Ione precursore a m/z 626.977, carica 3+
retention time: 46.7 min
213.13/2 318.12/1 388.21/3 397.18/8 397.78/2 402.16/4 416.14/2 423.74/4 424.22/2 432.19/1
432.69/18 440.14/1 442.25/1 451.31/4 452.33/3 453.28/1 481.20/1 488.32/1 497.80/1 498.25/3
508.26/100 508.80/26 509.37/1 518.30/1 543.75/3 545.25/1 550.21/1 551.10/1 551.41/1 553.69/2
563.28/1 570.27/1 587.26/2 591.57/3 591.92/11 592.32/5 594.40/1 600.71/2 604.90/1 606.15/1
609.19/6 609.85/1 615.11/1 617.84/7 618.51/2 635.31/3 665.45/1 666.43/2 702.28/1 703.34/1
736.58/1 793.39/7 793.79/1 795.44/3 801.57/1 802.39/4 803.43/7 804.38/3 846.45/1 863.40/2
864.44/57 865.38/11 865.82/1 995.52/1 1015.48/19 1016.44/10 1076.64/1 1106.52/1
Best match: (tmtpro)-TTGDGGAPDPAPYAER
Estimated probability: 0.90
Elemental formula: C74[13C]7H124N20[15N]2O29 | Monoisotopic mass: 1877.9080 Da | Backbone bonds with an ion: 4 of 15 | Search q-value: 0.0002 | Organism: Streptomyces formicae | Stretches of unproven order: T1-G6, P8-D9, P10-A11, P12-R16
Labelled peaks:
- y9++, 508.26
- y10++, 543.75
- y11-H2O++, 563.28
- y5, 635.31
- b6, 793.39
- y7, 803.43
- b7-H2O, 846.45
- b7, 864.44
- y9, 1015.48

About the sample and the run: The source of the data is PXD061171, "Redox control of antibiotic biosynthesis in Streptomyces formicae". Source organism: Streptomyces formicae. Conditions of this sample: material: whole-cell biomass; medium: SFM agar; time: 5 days growth. Digestion of the proteins employed trypsin. MS/MS on Orbitrap Eclipse, fragmentation by CID.